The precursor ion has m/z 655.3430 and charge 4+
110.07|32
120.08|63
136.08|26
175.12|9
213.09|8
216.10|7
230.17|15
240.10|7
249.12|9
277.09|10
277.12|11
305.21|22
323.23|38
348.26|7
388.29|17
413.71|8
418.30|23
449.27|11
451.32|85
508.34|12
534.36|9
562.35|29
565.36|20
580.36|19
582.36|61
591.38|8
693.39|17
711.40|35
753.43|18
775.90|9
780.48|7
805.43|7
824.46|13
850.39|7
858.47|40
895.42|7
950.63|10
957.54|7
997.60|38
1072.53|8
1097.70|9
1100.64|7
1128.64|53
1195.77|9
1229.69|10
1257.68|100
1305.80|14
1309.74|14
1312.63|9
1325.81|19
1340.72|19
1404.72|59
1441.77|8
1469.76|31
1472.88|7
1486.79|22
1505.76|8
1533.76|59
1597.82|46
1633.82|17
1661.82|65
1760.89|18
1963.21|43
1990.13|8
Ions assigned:
451.32 → y1 +K(+304.21)
582.36 → y2 +M
711.40 → y3 +E
858.47 → y4 +F
957.54 → y5 +V
997.60 → b3 +(+304.21)-K(+304.21)ME
1128.64 → b4 +M
1257.68 → b5 +E
1404.72 → b6 +M(+15.99)
1533.76 → b7 +E
1661.82 → b8 +Q
1760.89 → b9 +V
693.39 → y3-H2O
1340.72 → b6-CH4SO
1469.76 → b7-CH4SO
1597.82 → b8-CH4SO
1100.64 → a4
1229.69 → a5
1505.76 → a7
1633.82 → a8
249.12 → internal FE-CO
277.09 → internal EM(+15.99)
277.12 → internal FE
120.08 → Imm-F
305.21 → tag ion
Rank 1: (+304.21)-K(+304.21)MEMEM(+15.99)EQVFEMK(+304.21)
Estimated probability: 0.95
Calculated mass: 2617.3446 Da | Error: -0.6 ppm | Intensity explained: 62% | Backbone bonds with an ion: 10 of 12 | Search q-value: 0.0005

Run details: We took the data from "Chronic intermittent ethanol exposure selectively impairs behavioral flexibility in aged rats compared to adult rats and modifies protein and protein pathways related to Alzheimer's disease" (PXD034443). Sample source (organism): Rattus norvegicus. Sample conditions: material: hippocampus; time: young adult (8 weeks old at start); tmt mix: ethanol gavage and water gavage rats; fraction: 4. The proteins were cleaved with trypsin. Spectra from Q Exactive HF.